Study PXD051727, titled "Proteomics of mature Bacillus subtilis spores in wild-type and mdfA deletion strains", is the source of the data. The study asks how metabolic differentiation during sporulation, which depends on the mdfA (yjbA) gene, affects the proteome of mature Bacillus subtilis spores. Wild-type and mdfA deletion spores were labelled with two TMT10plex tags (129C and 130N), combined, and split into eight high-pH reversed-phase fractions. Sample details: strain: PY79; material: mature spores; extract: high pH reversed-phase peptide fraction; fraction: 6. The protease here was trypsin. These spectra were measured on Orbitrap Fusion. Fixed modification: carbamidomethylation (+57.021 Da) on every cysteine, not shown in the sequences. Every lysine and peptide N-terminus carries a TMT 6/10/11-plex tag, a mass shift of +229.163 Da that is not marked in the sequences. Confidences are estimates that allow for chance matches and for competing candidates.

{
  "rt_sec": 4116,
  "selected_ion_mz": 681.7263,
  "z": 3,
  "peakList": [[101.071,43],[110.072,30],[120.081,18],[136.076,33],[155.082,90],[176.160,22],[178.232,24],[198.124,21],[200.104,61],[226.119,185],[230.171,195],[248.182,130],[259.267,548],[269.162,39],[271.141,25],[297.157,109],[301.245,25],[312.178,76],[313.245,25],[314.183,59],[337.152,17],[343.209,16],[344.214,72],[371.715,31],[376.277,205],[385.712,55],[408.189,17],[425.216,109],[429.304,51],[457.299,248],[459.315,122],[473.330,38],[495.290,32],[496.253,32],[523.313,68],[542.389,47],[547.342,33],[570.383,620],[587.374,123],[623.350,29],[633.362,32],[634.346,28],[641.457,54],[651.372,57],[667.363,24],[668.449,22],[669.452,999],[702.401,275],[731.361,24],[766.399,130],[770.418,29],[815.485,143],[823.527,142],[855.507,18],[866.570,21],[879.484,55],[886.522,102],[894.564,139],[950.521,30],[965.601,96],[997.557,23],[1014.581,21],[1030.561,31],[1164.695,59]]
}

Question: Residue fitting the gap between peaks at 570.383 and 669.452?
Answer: The spacing of 99.069 matches valine (V), whose residue mass is 99.068.

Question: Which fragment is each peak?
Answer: y1 (376.277), y2 (523.313), y3 (651.372), y4 (766.399), y5 (879.484), y6 (950.521), b1 (344.214), b2 (457.299), b3 (570.383), b4 (669.452), b6 (823.527), b7 (894.564), b8 (965.601), b10 (1164.695), y2-CH4SO (459.315), y3-CH4SO (587.374), y3-H2O (633.362), y3-NH3 (634.346), y4-CH4SO (702.401), y5-CH4SO (815.485), y6-CH4SO (886.522), y7-CH4SO (1014.581), a2 (429.304), a3 (542.389), a4 (641.457), a7 (866.570), int(PG) (155.082), int(AQ) (200.104), int(PGA) (226.119), int(AAQ) (271.141), int(PGAA) (297.157), int(PGAAQ) (425.216), int(PGAAQA) (496.253), imm Q (101.071), cleaved tag (230.171)

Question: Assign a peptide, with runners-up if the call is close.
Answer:
1. NLLVPGAAQAIDQM[Oxidation]K, probability 99%

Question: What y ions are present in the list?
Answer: y1, y2, y3, y4, y5 and y6.

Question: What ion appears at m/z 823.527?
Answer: The signal at m/z 823.527 is annotated b6: the first 6 residues (NLLVPG), charge 1+.